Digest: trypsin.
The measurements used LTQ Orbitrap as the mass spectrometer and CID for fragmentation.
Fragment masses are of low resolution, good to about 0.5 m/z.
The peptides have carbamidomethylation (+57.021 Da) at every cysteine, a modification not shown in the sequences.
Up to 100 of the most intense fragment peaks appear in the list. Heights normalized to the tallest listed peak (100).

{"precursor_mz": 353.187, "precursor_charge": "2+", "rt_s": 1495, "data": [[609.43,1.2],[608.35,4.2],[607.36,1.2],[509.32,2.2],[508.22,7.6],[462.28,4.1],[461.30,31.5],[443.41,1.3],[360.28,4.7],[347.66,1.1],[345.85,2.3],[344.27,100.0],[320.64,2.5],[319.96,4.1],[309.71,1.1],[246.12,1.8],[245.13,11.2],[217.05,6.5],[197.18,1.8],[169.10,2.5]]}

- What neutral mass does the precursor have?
  704.359 Da, i.e. (m/z − 1.00728) × 2.

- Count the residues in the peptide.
  Number of residues: 7.

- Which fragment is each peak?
  - a2+, 217.05
- b2+, 245.13
- parent-H2O++, 344.27
- y4+, 360.28
- y5+, 461.30
- y5+ 13C, 462.28
- y6+, 608.35
- y6+ 13C, 609.43

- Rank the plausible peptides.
  PFTGAGR
Chance of being right: 95%